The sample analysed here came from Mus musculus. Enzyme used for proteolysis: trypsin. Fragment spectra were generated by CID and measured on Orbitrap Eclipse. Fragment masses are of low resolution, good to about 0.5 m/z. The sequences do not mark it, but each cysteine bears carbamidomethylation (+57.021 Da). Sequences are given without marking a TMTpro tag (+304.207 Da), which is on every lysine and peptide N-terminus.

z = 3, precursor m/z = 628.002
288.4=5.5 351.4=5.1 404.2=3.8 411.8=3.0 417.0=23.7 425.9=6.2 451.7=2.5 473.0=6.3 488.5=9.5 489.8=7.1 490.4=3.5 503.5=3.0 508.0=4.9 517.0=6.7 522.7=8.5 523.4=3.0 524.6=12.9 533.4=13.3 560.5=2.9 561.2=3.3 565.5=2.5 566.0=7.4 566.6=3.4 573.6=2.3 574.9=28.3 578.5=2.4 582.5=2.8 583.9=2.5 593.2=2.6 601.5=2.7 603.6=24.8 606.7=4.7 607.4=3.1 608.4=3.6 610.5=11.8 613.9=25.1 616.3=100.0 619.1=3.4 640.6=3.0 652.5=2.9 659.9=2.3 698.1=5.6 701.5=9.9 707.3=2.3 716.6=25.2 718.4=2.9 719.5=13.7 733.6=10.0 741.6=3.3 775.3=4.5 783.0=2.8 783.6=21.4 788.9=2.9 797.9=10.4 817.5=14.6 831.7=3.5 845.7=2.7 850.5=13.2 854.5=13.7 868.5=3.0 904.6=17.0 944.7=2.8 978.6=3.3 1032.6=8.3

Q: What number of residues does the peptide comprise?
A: A total of 14 residues.

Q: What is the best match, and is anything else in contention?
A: VVESMQSTLDAEIR
Reliability: 0.99
Other candidates: n/a

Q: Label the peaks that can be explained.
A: {"288.4": "y2", "488.5": "y4", "603.6": "y5", "716.6": "y6", "817.5": "y7", "904.6": "y8", "1032.6": "y9", "517.0": "y9^2", "582.5": "y10^2", "503.5": "b2", "719.5": "b4", "850.5": "b5", "978.6": "b6", "533.4": "b7^2", "583.9": "b8^2", "733.6": "b11^2", "797.9": "b12^2", "854.5": "b13^2", "701.5": "b4-18", "524.6": "b7-18^2", "574.9": "b8-18^2"}

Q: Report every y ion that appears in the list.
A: y2, y4, y5, y6, y7, y8, y9 and y10.